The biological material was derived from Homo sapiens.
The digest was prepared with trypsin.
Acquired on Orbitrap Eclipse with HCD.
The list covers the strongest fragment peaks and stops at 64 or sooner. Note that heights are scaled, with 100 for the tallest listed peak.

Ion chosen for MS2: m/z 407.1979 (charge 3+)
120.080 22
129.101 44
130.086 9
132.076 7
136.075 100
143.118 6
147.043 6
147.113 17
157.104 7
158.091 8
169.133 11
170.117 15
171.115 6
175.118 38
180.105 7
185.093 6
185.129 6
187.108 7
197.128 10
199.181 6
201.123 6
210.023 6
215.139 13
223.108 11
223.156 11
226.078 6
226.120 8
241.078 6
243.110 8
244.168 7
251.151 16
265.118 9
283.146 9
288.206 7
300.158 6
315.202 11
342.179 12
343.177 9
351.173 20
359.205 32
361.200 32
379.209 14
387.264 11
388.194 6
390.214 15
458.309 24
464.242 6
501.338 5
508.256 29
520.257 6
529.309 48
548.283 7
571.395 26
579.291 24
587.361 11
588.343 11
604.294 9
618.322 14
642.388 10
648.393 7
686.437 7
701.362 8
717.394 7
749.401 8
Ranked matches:
1. YEIEHCLANK (tentative)
Matched peaks: 136.08 imm(Y); 129.10 y1-H2O; 147.11 y1; 265.12 a2; 343.18 y6²⁺; 130.09 y1-NH3; 548.28 y5; 520.26 y9-NH3²⁺; 464.24 y8²⁺; 388.19 b3-H2O